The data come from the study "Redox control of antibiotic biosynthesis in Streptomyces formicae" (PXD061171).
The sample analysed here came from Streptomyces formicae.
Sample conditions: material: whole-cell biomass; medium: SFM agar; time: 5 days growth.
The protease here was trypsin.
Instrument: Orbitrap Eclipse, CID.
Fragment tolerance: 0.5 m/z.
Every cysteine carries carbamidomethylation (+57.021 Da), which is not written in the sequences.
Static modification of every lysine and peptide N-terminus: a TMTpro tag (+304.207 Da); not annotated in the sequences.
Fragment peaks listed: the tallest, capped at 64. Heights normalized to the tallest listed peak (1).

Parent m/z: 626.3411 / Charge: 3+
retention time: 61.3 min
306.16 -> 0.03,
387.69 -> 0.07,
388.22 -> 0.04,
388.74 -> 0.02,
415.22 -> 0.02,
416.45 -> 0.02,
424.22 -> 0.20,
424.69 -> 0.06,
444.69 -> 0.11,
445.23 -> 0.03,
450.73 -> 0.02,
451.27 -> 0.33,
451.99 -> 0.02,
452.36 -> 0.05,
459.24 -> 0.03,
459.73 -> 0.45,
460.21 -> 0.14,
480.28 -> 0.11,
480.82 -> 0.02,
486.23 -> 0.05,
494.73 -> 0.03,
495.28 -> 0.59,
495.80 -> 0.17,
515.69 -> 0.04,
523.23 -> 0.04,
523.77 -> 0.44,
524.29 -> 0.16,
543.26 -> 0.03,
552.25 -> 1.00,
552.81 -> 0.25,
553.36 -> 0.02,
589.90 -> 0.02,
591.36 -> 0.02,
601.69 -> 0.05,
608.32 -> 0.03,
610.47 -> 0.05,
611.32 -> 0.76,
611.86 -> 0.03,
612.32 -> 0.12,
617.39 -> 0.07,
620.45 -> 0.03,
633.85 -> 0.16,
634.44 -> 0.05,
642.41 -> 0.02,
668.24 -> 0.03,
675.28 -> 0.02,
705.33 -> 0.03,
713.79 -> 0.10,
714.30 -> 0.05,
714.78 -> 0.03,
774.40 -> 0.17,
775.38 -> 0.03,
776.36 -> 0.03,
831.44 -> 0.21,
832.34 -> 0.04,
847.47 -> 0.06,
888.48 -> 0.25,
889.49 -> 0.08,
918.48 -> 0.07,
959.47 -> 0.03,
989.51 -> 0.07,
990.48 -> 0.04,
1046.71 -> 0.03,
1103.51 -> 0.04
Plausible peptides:
1. LSAEAAAAGGYCK (very high)
Modifications: only the fixed ones | Formula: C69[13C]14H135N17[15N]4O25S | Calculated monoisotopic mass: 1876.0010 Da | Explained intensity: 73% | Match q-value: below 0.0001 | Neutral mass: 1876.001 Da
Assignments:
* 451.27 = y1
* 611.32 = y2
* 306.16 = y2++
* 774.40 = y3
* 387.69 = y3++
* 831.44 = y4
* 888.48 = y5
* 444.69 = y5++
* 959.47 = y6
* 480.28 = y6++
* 847.47 = b6
* 424.22 = b6++
* 918.48 = b7
* 459.73 = b7++
* 989.51 = b8
* 495.28 = b8++
* 523.77 = b9++
* 1103.51 = b10
* 552.25 = b10++
* 633.85 = b11++
* 713.79 = b12++
* 775.38 = y3 isotope
* 832.34 = y4 isotope
* 889.49 = y5 isotope
* 990.48 = b8 isotope